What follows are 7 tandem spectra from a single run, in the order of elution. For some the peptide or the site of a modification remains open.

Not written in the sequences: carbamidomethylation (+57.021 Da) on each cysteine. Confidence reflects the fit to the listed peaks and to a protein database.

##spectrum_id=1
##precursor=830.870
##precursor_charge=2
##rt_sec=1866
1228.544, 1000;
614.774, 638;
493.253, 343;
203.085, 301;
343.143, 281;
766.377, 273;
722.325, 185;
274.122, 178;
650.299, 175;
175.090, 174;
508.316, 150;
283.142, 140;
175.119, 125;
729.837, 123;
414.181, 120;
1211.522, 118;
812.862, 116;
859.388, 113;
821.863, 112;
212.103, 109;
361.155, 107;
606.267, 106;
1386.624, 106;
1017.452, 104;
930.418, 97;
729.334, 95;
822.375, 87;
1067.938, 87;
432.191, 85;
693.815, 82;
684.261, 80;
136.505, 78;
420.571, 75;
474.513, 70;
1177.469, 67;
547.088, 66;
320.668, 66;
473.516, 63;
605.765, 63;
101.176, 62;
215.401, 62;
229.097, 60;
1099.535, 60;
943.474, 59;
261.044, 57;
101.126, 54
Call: AMASAPNSAHNDGFNR via the M+1 peak
Estimated probability: 99%
Monoisotopic mass: 1658.7220 Da
Neutral mass: 1659.725 Da (M+1 peak)
What each peak is:
y1: 175.12
y4: 493.25
y6: 722.33
y7: 859.39
y8: 930.42
y9: 1017.45
y11: 1228.54
y11²⁺: 614.77
y12²⁺: 650.30
y13: 1386.62
y13²⁺: 693.82
y14²⁺: 729.33
b2: 203.09
b3: 274.12
b4: 361.16
b5: 432.19
y11-NH3: 1211.52
y11-H2O²⁺: 605.77
y11-NH3²⁺: 606.27
b4-H2O: 343.14
b5-H2O: 414.18
a2: 175.09
prec-NH3²⁺: 821.86
internal PN: 212.10
internal APN: 283.14
y14²⁺+i: 729.84

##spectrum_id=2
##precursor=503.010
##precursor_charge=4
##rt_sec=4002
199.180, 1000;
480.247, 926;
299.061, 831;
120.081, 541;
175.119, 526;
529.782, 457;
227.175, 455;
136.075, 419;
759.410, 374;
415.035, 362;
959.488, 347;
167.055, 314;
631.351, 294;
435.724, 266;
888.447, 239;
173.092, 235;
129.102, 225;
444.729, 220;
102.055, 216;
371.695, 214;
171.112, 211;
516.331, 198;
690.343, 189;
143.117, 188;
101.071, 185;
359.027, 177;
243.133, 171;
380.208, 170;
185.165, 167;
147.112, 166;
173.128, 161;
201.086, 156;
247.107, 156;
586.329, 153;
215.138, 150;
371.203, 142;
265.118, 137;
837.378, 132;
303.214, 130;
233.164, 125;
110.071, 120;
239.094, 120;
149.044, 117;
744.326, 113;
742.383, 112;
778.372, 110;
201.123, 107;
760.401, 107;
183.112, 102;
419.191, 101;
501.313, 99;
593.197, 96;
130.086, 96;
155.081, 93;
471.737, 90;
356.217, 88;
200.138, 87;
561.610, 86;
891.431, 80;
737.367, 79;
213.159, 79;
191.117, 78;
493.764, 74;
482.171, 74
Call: LLEYGNM[+15.9949]LVAEQDNVKR via the M+1 peak
Estimated probability: 99%
Monoisotopic mass: 2007.0095 Da
Neutral mass: 2008.011 Da (M+1 peak)
What each peak is:
y1: 175.12
y2: 303.21
y5: 631.35
y6: 759.41
y6²⁺: 380.21
y7: 888.45
y7²⁺: 444.73
y8: 959.49
y8²⁺: 480.25
y9²⁺: 529.78
y10²⁺: 586.33
y15²⁺: 891.43
b2: 227.18
b3: 356.22
b6: 690.34
b7: 837.38
y6-NH3: 742.38
y6-H2O²⁺: 371.20
y6-NH3²⁺: 371.70
y7-H2O²⁺: 435.72
y8-NH3²⁺: 471.74
a2: 199.18
internal VA-CO: 143.12
internal VA: 171.11
internal AE-CO: 173.09
internal LV-CO: 185.17
internal AE: 201.09
internal LV: 213.16
internal LE-CO: 215.14
internal LE: 243.13
internal YGNM[+15.9949]: 482.17
imm Q: 101.07
imm E: 102.06
imm Y: 136.08

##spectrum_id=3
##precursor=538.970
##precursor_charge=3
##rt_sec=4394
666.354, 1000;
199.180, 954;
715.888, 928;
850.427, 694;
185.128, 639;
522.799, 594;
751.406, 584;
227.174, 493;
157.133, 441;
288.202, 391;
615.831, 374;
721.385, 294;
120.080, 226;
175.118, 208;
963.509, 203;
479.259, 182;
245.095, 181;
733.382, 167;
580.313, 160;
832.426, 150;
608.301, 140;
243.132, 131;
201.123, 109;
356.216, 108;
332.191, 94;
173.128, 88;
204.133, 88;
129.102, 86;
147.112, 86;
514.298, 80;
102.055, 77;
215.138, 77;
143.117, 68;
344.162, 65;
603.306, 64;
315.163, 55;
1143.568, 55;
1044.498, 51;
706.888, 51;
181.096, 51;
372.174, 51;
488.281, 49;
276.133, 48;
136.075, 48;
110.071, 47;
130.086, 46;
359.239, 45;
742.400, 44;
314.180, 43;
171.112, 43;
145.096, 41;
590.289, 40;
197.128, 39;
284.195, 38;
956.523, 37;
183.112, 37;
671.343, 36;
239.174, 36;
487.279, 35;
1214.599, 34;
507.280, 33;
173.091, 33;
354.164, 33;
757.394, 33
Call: IAVTADAGFVRPELR
Estimated probability: 99%
Monoisotopic mass: 1613.8889 Da
Neutral mass: 1613.888 Da
What each peak is:
y1: 175.12
y2: 288.20
y4: 514.30
y8²⁺: 487.28
y9²⁺: 522.80
y10²⁺: 580.31
y11²⁺: 615.83
y12²⁺: 666.35
y13²⁺: 715.89
y14²⁺: 751.41
b2: 185.13
b3: 284.20
y8-NH3: 956.52
y13-H2O²⁺: 706.89
y14-H2O²⁺: 742.40
a2: 157.13
internal AV-CO: 143.12
internal TA-CO: 145.10
internal AV: 171.11
internal TA: 173.09
internal VT-CO: 173.13
internal VT-H2O: 183.11
internal VT: 201.12
internal EL-CO: 215.14
internal EL: 243.13
internal AGF: 276.13
imm E: 102.06
imm F: 120.08

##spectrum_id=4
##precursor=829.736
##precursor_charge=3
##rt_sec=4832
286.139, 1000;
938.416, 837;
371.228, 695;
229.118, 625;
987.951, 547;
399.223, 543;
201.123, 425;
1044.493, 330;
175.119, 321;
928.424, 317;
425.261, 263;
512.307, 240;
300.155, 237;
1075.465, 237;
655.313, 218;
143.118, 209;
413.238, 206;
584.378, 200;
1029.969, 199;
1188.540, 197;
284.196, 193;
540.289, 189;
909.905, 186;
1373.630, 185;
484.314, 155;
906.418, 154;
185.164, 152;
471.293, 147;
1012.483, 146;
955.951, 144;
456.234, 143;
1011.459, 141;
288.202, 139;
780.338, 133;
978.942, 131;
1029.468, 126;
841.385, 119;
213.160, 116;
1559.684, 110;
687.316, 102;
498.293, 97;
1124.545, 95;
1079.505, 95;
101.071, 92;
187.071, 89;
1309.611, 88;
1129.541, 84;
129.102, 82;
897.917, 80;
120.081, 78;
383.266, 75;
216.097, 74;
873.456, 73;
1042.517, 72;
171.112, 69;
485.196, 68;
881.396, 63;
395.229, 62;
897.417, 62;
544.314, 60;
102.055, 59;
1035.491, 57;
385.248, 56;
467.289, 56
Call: VEGIIVGGTTGEGQLM[+15.9949]SWDDHIR via the M+1 peak
Estimated probability: 99%
Monoisotopic mass: 2485.1907 Da
Neutral mass: 2486.186 Da (M+1 peak)
What each peak is:
y1: 175.12
y2: 288.20
y3: 425.26
y4: 540.29
y5: 655.31
y7: 928.42
y8: 1075.47
y9: 1188.54
y11: 1373.63
y11²⁺: 687.32
y13: 1559.68
y15²⁺: 881.40
y16²⁺: 909.91
y17²⁺: 938.42
y18²⁺: 987.95
y19²⁺: 1044.49
y21²⁺: 1129.54
b2: 229.12
b3: 286.14
b4: 399.22
b5: 512.31
y8-CH4SO: 1011.46
y9-CH4SO: 1124.55
y17-CH4SO²⁺: 906.42
y18-CH4SO²⁺: 955.95
y18-H2O²⁺: 978.94
y19-H2O²⁺: 1035.49
a2: 201.12
a4: 371.23
a5: 484.31
internal GI-CO: 143.12
internal GI: 171.11
internal IV-CO: 185.16
internal EG: 187.07
internal IV: 213.16
internal GGT: 216.10
internal GII: 284.20
internal EGI: 300.16
internal GIIV: 383.27
internal EGII: 413.24
imm Q: 101.07
imm E: 102.06

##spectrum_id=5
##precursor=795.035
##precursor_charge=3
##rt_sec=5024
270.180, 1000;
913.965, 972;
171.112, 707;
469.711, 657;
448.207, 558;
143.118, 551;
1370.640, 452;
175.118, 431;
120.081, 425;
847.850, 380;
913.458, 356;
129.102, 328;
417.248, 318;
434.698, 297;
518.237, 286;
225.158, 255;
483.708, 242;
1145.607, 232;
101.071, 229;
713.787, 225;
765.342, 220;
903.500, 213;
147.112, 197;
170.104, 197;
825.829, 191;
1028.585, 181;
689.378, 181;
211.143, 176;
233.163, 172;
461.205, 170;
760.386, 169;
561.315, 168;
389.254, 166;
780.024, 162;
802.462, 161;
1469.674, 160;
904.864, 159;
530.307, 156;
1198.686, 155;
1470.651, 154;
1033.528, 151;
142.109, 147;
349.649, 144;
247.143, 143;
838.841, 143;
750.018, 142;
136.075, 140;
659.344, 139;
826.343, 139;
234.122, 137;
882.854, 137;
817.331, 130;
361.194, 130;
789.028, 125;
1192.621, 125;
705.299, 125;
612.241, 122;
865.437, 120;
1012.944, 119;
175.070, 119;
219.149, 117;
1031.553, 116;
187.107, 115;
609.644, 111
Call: SSSEKPEMM[+15.9949]DVN[+0.9840]QTLQSLWR
Estimated probability: 20%
Alternatives: SSSEKPEM[+15.9949]MDVN[+0.9840]QTLQSLWR - 15%; SSSEKPEM[+15.9949]MDVNQTLQSLWR via the M+1 peak - 5%
Neutral mass: 2382.083 Da
What each peak is, taking the likeliest candidate:
y1: 175.12
y2: 361.19
y4: 561.32
y5: 689.38
y6: 802.46
y7: 903.50
y8: 1031.55
b2: 175.07
b15²⁺: 847.85
prec-H2O³⁺: 789.03
imm Q: 101.07

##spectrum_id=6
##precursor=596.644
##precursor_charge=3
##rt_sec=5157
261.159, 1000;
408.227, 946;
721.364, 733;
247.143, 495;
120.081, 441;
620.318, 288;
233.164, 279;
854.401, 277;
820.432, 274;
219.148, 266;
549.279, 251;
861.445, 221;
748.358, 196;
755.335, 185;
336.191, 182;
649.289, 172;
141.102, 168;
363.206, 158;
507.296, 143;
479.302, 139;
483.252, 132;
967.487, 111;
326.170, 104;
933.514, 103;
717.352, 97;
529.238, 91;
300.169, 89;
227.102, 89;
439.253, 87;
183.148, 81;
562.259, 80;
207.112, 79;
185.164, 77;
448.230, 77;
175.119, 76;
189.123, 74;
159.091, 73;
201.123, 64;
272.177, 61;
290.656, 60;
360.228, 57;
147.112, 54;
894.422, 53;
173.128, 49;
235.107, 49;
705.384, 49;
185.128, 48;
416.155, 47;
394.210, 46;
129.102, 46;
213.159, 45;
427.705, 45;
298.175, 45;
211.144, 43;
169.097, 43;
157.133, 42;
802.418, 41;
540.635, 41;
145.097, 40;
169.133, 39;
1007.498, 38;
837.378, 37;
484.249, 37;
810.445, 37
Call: IWNDPEVLVTATCIR via the M+1 peak
Estimated probability: 99%
Monoisotopic mass: 1785.9084 Da
Neutral mass: 1786.910 Da (M+1 peak)
What each peak is:
y1: 175.12
y3: 448.23
y4: 549.28
y5: 620.32
y6: 721.36
y7: 820.43
y8: 933.51
b2: 300.17
b4: 529.24
b6: 755.34
b7: 854.40
b8: 967.49
y7-H2O: 802.42
b7-NH3: 837.38
a2: 272.18
internal PEV: 326.17
internal WND: 416.16
internal PEVL: 439.25
imm W: 159.09

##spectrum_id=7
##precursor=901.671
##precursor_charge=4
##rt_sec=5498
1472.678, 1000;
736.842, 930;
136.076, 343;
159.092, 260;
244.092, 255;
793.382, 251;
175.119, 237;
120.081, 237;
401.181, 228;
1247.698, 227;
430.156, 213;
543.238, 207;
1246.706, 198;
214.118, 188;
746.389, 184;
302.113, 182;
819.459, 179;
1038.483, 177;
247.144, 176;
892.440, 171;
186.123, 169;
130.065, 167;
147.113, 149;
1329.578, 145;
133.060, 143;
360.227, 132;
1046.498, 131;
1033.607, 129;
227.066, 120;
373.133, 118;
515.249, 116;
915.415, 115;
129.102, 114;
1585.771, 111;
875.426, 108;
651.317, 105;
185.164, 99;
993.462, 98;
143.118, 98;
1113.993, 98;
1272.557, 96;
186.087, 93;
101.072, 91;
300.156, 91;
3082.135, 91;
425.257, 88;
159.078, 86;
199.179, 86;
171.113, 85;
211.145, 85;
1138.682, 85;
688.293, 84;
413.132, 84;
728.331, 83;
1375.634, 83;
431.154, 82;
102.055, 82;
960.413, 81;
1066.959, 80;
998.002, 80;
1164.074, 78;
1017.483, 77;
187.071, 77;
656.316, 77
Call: DQEGILGSSGIDSAGTEWDVIPSSYYEGTYHIR via the M+1 peak
Estimated probability: 90%
Monoisotopic mass: 3601.6485 Da
Neutral mass: 3602.655 Da (M+1 peak)
What each peak is:
y1: 175.12
y3: 425.26
y6: 746.39
y7: 875.43
y8: 1038.48
y11: 1375.63
y12: 1472.68
y12²⁺: 736.84
y13: 1585.77
y13²⁺: 793.38
y16²⁺: 993.46
b2: 244.09
b3: 373.13
b4: 430.16
b5: 543.24
b6: 656.32
y12-NH3²⁺: 728.33
b2-NH3: 227.07
b4-NH3: 413.13
internal GI-CO: 143.12
internal GI: 171.11
internal EG: 187.07
internal IP: 211.15
internal EGI: 300.16
internal WD: 302.11
internal WDV: 401.18
internal EWD: 431.15
imm Q: 101.07
imm E: 102.06
imm Y: 136.08
imm W: 159.09

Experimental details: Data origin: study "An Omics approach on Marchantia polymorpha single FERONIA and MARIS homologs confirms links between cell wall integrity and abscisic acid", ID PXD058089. The sample was prepared from Marchantia polymorpha. Conditions of this sample: run type: fraction series; material: thallus with rhizoids; pooled conditions: Tak-1, Tak-2, Mpfer-1, Mpmri-1; extract: strong cation exchange fractionation; fraction: SCX fraction 8. Protein digestion was performed with trypsin. Instrument and fragmentation method: Q Exactive Plus, HCD.